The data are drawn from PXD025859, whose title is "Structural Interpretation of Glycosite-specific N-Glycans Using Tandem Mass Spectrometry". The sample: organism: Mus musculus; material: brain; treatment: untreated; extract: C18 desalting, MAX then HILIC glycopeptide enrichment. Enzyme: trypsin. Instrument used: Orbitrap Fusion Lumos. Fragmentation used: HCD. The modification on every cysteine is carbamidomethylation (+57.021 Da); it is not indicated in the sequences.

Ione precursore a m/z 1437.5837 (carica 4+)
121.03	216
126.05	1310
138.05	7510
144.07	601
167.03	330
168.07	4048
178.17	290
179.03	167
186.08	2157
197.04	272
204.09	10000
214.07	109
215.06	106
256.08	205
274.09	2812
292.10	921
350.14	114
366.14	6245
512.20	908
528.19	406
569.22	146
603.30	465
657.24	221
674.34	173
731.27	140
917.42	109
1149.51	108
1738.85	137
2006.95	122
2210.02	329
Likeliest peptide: AVISMLNETMNEAPEETK plus an N-glycan near 3738 Da; its composition is open, taking the precursor as the M+2 isotope peak - highly likely
Precursor neutral mass: 5746.306 Da
Explained peaks:
121.03	216 (n/a)
126.05	1310 (n/a)
138.05	7510 (HexNAc fragment oxonium)
144.07	601 (HexNAc fragment oxonium)
167.03	330 (n/a)
168.07	4048 (HexNAc-2H2O oxonium)
178.17	290 (n/a)
179.03	167 (n/a)
186.08	2157 (HexNAc-H2O oxonium)
197.04	272 (n/a)
204.09	10000 (HexNAc oxonium)
214.07	109 (n/a)
215.06	106 (n/a)
256.08	205 (n/a)
274.09	2812 (NeuAc-H2O oxonium)
292.10	921 (NeuAc oxonium)
350.14	114 (n/a)
366.14	6245 (HexHexNAc oxonium)
512.20	908 (HexHexNAcFuc oxonium)
528.19	406 (Hex2HexNAc oxonium)
569.22	146 (n/a)
603.30	465 (y5)
657.24	221 (HexHexNAcNeuAc oxonium)
674.34	173 (y6)
731.27	140 (n/a)
917.42	109 (y8)
1149.51	108 (y10)
1738.85	137 (n/a)
2006.95	122 (Y0)
2210.02	329 (Y1)